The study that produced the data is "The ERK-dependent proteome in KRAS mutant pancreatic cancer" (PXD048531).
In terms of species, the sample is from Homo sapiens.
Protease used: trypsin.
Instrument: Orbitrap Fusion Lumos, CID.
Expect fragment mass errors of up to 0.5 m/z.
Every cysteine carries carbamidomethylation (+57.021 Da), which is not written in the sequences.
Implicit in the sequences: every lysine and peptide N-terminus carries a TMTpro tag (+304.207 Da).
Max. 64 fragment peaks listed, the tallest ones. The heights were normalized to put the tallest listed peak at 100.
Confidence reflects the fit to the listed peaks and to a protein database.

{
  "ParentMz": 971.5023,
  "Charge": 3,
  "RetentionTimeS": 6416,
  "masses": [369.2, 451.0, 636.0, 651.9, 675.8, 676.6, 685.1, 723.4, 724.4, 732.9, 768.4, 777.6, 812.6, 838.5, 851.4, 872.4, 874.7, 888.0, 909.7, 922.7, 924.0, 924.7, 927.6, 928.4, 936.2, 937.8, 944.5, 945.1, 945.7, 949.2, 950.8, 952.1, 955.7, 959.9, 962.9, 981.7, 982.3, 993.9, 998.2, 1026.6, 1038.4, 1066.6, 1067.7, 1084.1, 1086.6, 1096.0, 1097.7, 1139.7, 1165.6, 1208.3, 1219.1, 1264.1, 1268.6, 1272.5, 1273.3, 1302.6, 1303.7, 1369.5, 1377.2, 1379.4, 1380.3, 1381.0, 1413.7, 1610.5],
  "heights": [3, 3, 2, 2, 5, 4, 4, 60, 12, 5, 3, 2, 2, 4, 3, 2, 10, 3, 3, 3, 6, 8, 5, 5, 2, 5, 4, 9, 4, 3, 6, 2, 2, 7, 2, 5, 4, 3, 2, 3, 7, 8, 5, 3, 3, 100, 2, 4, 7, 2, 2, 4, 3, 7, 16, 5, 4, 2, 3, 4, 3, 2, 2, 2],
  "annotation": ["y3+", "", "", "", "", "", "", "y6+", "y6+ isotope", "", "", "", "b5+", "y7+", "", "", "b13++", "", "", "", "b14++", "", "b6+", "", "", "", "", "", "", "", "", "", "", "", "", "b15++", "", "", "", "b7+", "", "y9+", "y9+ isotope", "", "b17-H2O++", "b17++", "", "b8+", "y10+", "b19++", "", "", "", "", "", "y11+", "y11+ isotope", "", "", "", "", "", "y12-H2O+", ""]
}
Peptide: SYSAVDVLQTLEHVDLDPQEPPR, firm
Share of listed intensity explained: 60%; Cleavages seen: 12 of 22; Measured neutral mass: 2911.485 Da; Stretches of unproven order: S1-V5, Q9-E12, P18-Q19, P21-R23